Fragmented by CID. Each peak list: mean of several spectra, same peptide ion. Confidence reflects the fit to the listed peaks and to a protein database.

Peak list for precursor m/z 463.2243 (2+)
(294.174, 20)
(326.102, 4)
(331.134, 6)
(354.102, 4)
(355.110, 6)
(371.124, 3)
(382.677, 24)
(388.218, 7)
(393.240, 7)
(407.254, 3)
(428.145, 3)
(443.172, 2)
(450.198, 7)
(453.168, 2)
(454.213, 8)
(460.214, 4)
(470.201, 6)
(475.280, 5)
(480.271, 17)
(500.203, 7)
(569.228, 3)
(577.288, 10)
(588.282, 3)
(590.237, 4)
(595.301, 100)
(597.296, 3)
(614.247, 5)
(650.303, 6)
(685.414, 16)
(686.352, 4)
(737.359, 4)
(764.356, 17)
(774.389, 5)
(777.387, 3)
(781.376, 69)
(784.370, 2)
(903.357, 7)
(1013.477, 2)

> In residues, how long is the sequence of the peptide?
Peptide length = 8 residues.

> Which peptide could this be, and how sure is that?
GSWDSVFK 99%

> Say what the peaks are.
294.174,y2
331.134,b3
382.677,y6-NH3++
393.240,y3
428.145,b4-H2O
454.213,p-H2O++
480.271,y4
577.288,y5-H2O
595.301,y5
614.247,b6-H2O
764.356,y6-NH3
781.376,y6